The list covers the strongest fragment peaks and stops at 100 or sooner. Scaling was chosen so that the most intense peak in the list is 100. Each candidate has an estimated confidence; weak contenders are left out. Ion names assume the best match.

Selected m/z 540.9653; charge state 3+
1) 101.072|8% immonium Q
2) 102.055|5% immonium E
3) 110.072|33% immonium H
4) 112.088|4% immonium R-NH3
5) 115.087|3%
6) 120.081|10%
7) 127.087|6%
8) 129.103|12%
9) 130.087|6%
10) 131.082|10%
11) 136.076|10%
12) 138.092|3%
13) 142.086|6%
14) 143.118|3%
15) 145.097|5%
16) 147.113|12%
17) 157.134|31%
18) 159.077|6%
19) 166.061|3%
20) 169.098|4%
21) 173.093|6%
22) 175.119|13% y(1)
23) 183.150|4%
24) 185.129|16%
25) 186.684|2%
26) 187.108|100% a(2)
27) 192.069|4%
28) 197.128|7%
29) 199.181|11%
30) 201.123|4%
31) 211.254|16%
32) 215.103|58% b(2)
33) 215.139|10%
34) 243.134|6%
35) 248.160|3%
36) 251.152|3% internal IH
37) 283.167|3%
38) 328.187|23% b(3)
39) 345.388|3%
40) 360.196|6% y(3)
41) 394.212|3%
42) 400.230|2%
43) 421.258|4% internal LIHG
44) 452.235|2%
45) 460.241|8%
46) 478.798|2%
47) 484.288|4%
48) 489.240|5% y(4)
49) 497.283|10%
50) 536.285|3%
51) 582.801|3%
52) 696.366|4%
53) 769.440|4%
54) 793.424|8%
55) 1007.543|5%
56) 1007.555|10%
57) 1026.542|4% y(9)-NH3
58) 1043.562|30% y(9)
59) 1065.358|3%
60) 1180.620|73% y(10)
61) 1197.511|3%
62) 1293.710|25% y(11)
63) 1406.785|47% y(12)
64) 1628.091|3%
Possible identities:
1) DVLIHGLIRDEQGR 0.99
Modified residues: none
Elemental formula: C69H117N23O22
Precursor error: -0.2 ppm
Share of listed intensity explained: 59%
Bonds covered: 7 of 13
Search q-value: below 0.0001
Protein: Valine--tRNA ligase (valS, Q05873)
Residues: 511-524

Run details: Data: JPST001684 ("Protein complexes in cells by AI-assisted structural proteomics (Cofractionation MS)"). Species of origin: Bacillus subtilis subsp. subtilis str. 168. Sample conditions: strain: 168. The protein sample was treated with trypsin for digestion. Instrument: Q Exactive.